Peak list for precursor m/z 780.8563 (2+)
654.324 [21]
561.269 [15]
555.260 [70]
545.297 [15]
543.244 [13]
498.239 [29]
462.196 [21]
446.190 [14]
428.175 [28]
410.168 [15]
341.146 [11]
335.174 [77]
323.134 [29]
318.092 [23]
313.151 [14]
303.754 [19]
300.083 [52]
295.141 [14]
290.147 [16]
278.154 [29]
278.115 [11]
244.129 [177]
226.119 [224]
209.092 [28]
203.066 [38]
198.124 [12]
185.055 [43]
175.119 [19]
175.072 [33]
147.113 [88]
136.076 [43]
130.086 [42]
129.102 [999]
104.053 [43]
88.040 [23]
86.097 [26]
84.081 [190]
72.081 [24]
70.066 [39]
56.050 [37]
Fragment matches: 70.066 immonium P; 72.081 immonium V; 84.081 immonium K-NH3; 88.040 a1; 104.053 immonium M; 129.102 y1-H2O; 130.086 y1-NH3; 136.076 immonium Y; 147.113 y1; 175.072 a2; 185.055 b2-H2O; 203.066 b2; 278.115 GYG internal; 278.154 y2; 300.083 b3-H2O; 318.092 b3; 335.174 y3; 428.175 b4-H2O; 446.190 b4; 462.196 PSYN internal; 498.239 y4; 543.244 b5; 555.260 y5; 561.269 PSYNV internal; 654.324 y6
Best hit: DSDKPSYNVGYGMK
Match confidence: almost certain
Could also be: nothing close
Elemental formula: C67H101N17O24S
Calculated mass: 1559.6926 Da
Matched intensity: 75%
Neutral mass: 1559.698 Da
Residues whose order the peaks leave open: D1-S2, S6-N8

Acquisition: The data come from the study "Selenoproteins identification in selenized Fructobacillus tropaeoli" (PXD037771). The sample originates from Fructobacillus tropaeoli. Conditions of this sample: strain: CRL 2034; material: cell-free extract; medium: MRSf; time: 24 h growth; extract: size-exclusion chromatography selenium peak fraction, trypsin digest. The digestion used trypsin. Instrument = Q Exactive HF; fragmentation = HCD.